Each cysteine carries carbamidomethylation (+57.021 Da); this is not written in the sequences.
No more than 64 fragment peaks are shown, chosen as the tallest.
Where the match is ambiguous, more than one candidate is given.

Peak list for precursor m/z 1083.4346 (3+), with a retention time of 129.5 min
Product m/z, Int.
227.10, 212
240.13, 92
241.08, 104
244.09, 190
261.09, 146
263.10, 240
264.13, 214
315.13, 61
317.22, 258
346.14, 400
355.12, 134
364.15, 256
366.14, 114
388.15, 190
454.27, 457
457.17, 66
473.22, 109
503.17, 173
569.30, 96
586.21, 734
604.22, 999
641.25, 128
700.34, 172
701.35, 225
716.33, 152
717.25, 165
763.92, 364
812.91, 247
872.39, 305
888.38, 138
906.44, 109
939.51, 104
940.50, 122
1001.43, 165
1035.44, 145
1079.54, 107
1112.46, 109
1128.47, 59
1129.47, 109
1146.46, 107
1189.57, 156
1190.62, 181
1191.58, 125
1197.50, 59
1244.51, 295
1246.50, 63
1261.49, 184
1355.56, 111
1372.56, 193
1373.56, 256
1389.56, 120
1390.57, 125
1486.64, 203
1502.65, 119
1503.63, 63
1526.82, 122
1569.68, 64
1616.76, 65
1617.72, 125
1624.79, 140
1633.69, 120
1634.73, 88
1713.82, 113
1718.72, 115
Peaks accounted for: 317.22 [y3 +GLK]; 454.27 [y4 +H]; 569.30 [y5 +D]; 700.34 [y6 +M]; 872.39 [y8 +GD]; 1001.43 [y9 +E]; 1244.51 [y11 +DQ]; 1373.56 [y12 +Q[Deamidated]]; 1486.64 [y13 +L]; 1718.72 [y15 +TM]; 1112.46 [y10-NH3]; 241.08 [b2-NH3]; 388.15 [b3-NH3]; 503.17 [b4-NH3]; 604.22 [b5-NH3]; 244.09 [internal AGD]; 315.13 [internal DQA]; 346.14 [internal FDT-H2O]; 364.15 [internal FDT]
Hits:
1. QEFDTMEDQAGDYTMLQ[Deamidated]DQEGDMDHGLK | 80%
Measured neutral mass: 3247.282 Da

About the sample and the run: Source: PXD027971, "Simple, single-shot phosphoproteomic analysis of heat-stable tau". Organisms in this study: Macaca mulatta and Rattus norvegicus. enzyme=trypsin. The data come from Q Exactive.